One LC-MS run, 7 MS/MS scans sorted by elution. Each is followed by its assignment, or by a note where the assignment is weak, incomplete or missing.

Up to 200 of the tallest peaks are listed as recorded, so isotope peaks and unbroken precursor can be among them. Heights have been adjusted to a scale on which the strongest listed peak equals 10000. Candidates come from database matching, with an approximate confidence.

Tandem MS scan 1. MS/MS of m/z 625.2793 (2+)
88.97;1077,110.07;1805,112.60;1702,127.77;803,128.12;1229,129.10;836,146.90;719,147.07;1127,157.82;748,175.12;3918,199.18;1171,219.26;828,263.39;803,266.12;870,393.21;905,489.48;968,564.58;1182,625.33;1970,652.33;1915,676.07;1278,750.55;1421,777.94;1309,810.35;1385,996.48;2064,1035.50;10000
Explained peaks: no assignments
Candidate peptides: unknown

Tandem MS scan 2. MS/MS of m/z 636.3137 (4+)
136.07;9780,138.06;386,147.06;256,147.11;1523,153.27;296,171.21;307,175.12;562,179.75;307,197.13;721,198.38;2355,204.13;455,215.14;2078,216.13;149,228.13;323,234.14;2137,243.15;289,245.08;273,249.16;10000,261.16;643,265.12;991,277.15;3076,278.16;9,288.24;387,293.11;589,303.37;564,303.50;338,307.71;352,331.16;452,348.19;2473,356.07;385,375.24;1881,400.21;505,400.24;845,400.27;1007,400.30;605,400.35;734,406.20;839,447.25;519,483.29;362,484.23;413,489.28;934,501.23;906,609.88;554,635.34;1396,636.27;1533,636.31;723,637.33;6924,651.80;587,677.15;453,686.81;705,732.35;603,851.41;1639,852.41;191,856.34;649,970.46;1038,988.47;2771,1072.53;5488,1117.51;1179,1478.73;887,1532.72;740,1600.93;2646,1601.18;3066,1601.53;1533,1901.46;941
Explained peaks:
175.12 → y1 +R
375.24 → y3 +VT
489.28 → y4 +N
1072.53 → y9
245.08 → b2 +DE
501.23 → b4 +KQ
636.31 → p^4
Candidate peptides:
1. DEKQPIQISSTNEPENKDNVTR [90%]
Modified residues: none
Another precursor seems to contribute: LYEISGQEHTDTSVNSK (3+), giving y1 147.11, y2 234.14, b2 277.15, y3 348.19, b3 406.20, y4 447.25, y6 635.34, y8 851.41, y9 988.47, y10 1117.51

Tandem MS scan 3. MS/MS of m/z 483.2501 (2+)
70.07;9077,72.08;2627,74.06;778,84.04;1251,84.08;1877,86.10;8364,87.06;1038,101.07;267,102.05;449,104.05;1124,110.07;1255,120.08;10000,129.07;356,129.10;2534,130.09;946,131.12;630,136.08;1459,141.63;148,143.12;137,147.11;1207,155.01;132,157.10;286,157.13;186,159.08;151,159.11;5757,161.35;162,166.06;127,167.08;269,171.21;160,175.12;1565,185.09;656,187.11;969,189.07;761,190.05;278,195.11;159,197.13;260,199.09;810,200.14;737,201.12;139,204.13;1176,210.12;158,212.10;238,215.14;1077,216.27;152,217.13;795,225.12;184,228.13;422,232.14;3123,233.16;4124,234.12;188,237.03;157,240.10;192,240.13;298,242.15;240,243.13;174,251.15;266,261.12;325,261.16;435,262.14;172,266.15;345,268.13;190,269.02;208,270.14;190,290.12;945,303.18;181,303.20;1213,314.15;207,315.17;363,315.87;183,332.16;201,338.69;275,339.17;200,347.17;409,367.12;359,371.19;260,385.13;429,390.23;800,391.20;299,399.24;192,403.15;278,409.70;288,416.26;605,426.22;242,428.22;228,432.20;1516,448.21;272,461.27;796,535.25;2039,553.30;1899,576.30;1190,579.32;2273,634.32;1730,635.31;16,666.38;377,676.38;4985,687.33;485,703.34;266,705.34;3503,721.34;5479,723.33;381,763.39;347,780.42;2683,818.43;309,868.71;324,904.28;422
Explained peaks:
147.11 → y1 +K
204.13 → y2 +G
303.20 → y3 +V
461.27 → y5 +GT
576.30 → y6 +D
705.34 → y7 +E
818.43 → y8 +L
261.16 → b2 +FL
129.10 → y1-18
130.09 → y1-17
187.11 → y2-17
687.33 → y7-18
233.16 → a2
403.15 → internal EDGT
72.08 → immonium V
74.06 → immonium T
84.04 → immonium E-18
84.08 → immonium K-17
86.10 → immonium L/I
102.05 → immonium E
120.08 → immonium F
Candidate peptides:
1. FLEDGTVGK [98%]
Modified residues: none
From protein: MIT domain-containing protein (A0A3Q0KEX9)
Another precursor seems to contribute: SVNLYSGVK (2+), giving y4 390.23, y5 553.30, y6 666.38, b7 721.34, y7 780.42

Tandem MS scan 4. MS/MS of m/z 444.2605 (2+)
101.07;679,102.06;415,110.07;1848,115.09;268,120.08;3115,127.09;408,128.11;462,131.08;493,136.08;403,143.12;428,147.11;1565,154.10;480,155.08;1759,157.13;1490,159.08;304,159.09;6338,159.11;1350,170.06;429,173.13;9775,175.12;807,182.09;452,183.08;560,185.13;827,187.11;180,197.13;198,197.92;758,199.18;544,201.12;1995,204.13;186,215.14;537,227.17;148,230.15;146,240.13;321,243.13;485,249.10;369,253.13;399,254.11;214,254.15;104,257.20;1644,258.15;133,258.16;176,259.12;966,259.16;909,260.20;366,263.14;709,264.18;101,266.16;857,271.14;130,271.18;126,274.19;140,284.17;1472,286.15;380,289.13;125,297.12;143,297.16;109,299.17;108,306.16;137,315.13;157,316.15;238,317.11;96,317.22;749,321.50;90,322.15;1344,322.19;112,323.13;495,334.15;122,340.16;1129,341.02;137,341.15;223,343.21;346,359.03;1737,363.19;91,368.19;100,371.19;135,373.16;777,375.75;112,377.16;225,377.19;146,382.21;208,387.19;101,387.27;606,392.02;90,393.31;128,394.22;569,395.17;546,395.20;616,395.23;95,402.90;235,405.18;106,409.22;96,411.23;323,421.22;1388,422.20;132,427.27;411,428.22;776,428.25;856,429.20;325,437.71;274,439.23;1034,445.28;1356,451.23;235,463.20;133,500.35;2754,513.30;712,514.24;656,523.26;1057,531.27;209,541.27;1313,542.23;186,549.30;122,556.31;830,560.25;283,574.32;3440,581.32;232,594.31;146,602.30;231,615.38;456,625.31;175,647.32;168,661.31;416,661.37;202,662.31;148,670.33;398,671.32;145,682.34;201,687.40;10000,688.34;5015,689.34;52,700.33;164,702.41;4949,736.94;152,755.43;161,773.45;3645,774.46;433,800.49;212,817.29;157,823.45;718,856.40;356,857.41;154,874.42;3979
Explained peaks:
147.11 → y1 +K
260.20 → y2 +I
317.22 → y3 +G
574.32 → y5 +EQ
687.40 → y6 +L
800.49 → y7 +L
201.12 → b2 +SL
427.27 → y4-18
428.25 → y4-17
556.31 → y5-18
173.13 → a2
297.12 → internal EQG-18
299.17 → internal QGI
315.13 → internal EQG
371.19 → internal LEQ
101.07 → immonium Q
102.06 → immonium E
Candidate peptides:
1. SLLEQGIK [70%]
Another precursor seems to contribute: IASDIIVR (2+), giving y1 175.12, b2 185.13, y2 274.19, b4 387.19, y3 387.27, y4 500.35, y5 615.38, y6 702.41, y7 773.45

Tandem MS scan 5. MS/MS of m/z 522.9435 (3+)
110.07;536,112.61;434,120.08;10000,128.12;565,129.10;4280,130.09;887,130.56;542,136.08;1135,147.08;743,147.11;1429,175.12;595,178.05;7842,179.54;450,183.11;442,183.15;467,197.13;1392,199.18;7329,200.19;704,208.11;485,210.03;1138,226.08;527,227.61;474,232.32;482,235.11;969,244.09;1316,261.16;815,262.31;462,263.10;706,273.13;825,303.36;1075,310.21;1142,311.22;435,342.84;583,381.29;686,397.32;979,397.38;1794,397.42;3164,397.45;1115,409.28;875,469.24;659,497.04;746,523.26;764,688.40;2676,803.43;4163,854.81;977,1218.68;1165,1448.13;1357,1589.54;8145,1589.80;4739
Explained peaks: no assignments
Candidate peptides: no peptide assigned

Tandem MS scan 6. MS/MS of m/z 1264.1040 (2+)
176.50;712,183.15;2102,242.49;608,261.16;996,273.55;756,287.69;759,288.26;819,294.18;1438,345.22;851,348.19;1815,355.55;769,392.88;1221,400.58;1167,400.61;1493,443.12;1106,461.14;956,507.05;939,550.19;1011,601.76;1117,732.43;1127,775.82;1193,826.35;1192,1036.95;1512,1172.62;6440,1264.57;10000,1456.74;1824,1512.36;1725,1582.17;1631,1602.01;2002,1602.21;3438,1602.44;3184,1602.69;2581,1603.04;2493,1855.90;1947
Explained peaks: no assignments
Candidate peptides: not identified

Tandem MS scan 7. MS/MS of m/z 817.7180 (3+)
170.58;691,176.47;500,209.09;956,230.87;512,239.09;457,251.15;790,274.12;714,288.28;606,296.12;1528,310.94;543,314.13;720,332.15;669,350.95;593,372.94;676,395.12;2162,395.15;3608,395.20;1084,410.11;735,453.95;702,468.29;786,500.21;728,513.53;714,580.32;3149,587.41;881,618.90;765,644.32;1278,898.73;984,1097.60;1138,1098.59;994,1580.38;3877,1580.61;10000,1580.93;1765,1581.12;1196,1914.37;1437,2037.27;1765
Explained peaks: no assignments
Candidate peptides: no peptide assigned

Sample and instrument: Species: Schistosoma mansoni. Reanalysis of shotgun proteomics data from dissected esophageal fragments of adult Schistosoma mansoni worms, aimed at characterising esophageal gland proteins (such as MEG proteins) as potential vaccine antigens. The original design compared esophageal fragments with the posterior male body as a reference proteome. The sample: material: esophageal fragment of adult worm; time: adult, 45 days after mouse infection. Peptides were generated by digestion with trypsin. Run on Q Exactive HF.